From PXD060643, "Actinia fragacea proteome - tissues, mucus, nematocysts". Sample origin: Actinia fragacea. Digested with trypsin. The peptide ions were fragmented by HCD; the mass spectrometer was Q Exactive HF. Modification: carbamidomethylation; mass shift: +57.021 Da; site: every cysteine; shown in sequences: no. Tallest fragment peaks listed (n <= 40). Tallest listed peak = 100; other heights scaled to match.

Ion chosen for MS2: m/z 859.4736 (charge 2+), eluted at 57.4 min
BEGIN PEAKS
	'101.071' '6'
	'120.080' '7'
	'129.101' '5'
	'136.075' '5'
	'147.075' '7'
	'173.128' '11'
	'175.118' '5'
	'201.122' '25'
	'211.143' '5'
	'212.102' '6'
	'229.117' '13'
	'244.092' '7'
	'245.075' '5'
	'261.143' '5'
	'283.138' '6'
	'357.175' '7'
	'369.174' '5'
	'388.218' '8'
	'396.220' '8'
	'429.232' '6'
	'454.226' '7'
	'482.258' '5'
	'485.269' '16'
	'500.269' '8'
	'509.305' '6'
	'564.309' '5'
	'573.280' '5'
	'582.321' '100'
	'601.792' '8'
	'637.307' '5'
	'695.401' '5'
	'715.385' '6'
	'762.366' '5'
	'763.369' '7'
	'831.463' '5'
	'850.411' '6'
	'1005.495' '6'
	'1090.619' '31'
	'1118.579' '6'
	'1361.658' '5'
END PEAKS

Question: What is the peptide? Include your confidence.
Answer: SLLDAQPGQLLPPPSGK 0.99

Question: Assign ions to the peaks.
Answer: {"101.071": "immonium Q", "129.101": "y1-H2O", "173.128": "a2", "201.122": "b2", "211.143": "LP internal", "229.117": "LD internal", "283.138": "QPG internal", "388.218": "y4", "396.220": "PGQL internal", "429.232": "b4", "482.258": "b5-H2O", "485.269": "y5", "500.269": "b5", "509.305": "PGQLL internal", "564.309": "y6-H2O", "582.321": "y6", "695.401": "y7", "1090.619": "y11"}

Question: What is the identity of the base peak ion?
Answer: It is y6 at m/z 582.321: the last 6 residues (PPPSGK), charge 1+.